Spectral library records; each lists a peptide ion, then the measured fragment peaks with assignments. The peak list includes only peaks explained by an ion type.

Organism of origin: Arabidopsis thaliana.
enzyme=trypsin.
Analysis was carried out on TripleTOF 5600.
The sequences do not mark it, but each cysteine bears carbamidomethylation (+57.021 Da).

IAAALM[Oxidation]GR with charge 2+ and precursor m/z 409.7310
(705.3713 39) = y7
(641.3776 28) = y7-CH4SO
(634.3395 100) = y6
(563.2946 18) = y5
(492.2615 23) = y4
(327.2039 10) = b4
(256.1662 11) = b3
(185.1291 24) = b2
Est. probability: 0.99